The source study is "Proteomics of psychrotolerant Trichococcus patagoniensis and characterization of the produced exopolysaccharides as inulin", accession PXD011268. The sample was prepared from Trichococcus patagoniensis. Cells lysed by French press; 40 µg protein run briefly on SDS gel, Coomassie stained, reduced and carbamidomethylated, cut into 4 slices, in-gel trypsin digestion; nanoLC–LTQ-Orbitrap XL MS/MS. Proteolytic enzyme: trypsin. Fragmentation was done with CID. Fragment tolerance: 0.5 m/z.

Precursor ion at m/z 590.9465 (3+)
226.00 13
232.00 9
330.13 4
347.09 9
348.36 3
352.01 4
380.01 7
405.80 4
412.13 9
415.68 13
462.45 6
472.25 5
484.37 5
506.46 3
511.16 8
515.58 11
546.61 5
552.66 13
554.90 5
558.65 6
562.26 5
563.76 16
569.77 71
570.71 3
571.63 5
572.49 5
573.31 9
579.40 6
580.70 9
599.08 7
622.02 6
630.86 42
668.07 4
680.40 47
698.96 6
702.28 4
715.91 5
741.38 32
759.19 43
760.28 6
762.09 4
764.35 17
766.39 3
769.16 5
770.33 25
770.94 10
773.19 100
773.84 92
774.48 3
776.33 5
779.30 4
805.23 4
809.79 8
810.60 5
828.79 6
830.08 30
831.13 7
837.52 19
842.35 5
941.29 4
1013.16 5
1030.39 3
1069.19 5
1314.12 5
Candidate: PQWVTESIAGM(+15.99)AHDGR
Reliability: high, 99%
Alternatives: nothing close
Formula: C75H115N23O25S; Precursor mass error: +1.2 ppm; Matched intensity: 57%; Bond coverage: 12 of 15; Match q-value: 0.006; Protein: Formate acetyltransferase (C8U37_10827, A0A2T5IKY9); Species: Trichococcus patagoniensis; Termini: one end was not made by the enzyme
Fragment annotation:
226.00 b2
232.00 y2
330.13 y3-NH3
347.09 y3
412.13 b3
415.68 y8^2
472.25 y9^2
511.16 b4
515.58 y10^2
552.66 y15-H2O^3
580.70 y11^2
630.86 y12^2
680.40 y13^2
702.28 y6
741.38 b6
759.19 y7
760.28 y7+i
764.35 y14-H2O^2
770.33 b14^2
773.19 y14^2
830.08 y8
831.13 y8+i
837.52 y15^2
941.29 b8
1030.39 y10